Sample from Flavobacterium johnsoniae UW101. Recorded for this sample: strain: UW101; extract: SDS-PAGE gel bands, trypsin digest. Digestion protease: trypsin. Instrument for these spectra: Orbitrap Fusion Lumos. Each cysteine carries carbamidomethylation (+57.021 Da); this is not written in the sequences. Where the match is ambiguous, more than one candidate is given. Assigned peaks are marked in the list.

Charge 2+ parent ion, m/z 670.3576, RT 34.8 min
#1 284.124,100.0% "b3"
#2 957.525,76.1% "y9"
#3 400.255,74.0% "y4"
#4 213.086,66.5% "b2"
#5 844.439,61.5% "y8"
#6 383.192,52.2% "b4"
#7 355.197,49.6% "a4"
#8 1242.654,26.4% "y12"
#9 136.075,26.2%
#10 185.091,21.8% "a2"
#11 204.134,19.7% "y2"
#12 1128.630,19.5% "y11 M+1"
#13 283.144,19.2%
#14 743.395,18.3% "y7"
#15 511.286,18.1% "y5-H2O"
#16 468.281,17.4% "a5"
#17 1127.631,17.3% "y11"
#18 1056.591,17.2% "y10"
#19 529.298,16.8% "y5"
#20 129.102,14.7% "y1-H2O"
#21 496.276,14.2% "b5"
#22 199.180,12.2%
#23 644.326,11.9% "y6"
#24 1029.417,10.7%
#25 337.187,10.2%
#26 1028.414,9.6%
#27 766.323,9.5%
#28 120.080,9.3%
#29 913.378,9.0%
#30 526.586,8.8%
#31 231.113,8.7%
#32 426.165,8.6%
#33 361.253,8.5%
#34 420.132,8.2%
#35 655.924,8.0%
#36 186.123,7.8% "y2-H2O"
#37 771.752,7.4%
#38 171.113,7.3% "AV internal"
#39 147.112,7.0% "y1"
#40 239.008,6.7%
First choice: PDAVLTVDEPVGK (near certain)
Mods: none
Share of listed intensity explained: 80%
Precursor neutral mass: 1338.701 Da
Termini: one end was not made by the enzyme
Residues the ladder does not order: P10-V11